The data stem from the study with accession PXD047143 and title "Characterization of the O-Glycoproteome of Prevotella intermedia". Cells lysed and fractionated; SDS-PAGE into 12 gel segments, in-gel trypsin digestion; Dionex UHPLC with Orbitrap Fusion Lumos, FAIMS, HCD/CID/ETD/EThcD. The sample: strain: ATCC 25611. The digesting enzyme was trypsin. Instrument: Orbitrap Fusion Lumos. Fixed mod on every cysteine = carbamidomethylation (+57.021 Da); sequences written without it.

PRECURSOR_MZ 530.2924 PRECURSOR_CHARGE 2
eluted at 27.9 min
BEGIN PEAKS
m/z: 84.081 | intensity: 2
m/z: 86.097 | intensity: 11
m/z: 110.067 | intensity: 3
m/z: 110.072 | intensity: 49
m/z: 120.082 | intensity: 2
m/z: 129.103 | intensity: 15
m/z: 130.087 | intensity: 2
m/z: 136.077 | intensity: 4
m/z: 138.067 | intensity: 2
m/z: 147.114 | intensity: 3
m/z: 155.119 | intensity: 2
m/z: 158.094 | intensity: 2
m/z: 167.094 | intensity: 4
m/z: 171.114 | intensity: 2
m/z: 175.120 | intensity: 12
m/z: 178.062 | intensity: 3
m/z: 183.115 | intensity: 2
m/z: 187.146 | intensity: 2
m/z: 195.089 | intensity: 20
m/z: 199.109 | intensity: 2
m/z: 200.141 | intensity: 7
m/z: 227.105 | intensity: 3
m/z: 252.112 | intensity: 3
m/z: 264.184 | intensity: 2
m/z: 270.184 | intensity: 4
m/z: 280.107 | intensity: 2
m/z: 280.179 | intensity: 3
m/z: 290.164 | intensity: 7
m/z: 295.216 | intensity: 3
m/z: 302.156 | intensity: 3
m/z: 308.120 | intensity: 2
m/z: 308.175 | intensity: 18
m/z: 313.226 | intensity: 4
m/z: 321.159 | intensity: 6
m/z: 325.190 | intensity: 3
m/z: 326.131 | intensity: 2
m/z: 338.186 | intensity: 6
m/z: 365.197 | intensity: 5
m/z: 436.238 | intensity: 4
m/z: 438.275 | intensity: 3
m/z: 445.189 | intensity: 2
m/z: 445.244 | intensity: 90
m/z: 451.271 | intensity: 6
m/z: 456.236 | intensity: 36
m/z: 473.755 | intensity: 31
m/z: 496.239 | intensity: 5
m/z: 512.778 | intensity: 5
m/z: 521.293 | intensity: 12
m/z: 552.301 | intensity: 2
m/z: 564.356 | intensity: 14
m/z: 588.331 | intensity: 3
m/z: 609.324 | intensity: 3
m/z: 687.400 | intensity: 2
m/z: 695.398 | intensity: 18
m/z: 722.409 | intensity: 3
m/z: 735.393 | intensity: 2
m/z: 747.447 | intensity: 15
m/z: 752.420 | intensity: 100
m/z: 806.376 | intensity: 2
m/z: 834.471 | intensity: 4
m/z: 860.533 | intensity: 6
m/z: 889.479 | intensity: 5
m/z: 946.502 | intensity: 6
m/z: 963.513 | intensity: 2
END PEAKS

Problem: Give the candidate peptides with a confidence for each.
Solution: LGHGMLIYR - 0.99

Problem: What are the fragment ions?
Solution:
86.10 Imm-L/I
110.07 Imm-H
136.08 Imm-Y
158.09 y1-NH3
167.09 GH-CO internal
171.11 b2
175.12 y1
195.09 GH internal
252.11 GHG internal
280.18 a3
290.16 b3-H2O
302.16 GML internal
308.18 b3
321.16 y2-NH3
326.13 HGM internal
338.19 y2
365.20 b4
445.24 y7^2
451.27 y3
473.76 y8^2
496.24 b5
521.29 parent-H2O^2
564.36 y4
609.32 b6
695.40 y5
722.41 b7
735.39 y6-NH3
752.42 y6
889.48 y7
946.50 y8

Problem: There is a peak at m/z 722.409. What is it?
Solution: Ion: b7. m/z: 722.409. Corresponds to the first 7 residues (LGHGMLI), charge 1+.